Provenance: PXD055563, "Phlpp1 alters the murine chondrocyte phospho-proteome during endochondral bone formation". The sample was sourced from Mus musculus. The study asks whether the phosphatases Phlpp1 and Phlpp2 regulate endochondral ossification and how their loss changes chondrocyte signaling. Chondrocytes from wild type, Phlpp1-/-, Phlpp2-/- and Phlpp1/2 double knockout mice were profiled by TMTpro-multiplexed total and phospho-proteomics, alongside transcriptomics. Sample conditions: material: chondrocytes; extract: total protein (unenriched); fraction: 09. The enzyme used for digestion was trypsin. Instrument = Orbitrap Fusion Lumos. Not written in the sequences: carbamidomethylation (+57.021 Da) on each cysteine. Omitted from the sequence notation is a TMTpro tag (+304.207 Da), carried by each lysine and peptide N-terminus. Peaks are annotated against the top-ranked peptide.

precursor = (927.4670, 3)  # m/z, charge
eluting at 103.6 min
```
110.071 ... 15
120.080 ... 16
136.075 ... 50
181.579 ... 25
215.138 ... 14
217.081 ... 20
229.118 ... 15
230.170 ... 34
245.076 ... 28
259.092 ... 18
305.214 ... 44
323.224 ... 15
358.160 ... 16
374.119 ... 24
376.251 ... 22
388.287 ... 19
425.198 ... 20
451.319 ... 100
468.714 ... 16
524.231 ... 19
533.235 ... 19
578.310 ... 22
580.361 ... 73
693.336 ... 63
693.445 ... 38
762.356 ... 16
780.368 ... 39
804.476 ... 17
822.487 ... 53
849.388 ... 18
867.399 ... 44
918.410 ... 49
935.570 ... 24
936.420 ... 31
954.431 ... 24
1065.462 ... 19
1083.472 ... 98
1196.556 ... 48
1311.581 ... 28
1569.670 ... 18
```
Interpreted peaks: 136.075 (immonium Y) | 217.081 (int(SE)) | 229.118 (int(LD)) | 245.076 (int(DE)) | 259.092 (int(EE)) | 305.214 (tag ion) | 358.160 (int(ELD)) | 374.119 (int(DEE)) | 376.251 (b1) | 451.319 (y1) | 578.310 (b3) | 580.361 (y2) | 693.336 (b4) | 693.445 (y3) | 762.356 (b5-18) | 780.368 (b5) | 804.476 (y4-18) | 822.487 (y4) | 849.388 (b6-18) | 867.399 (b6) | 935.570 (y5) | 936.420 (b7-18) | 954.431 (b7) | 1065.462 (b8-18) | 1083.472 (b8) | 1196.556 (b9) | 1311.581 (b10) | 1569.670 (b12)
Leading candidate: ASDDSSSELDEEYLIELEK
Reliability: 0.99
Close rivals: none
Modifications: only the fixed ones | Molecular formula: C107[13C]14H192N22[15N]4O47 | Intensity explained: 79% | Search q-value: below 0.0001 | Protein: Tetratricopeptide repeat protein 1 (Ttc1, Q91Z38) | Protein's organism: Mus musculus | Precursor neutral mass: 2779.379 Da | Order not fixed by the main ion series: S2-D3, Y13-L14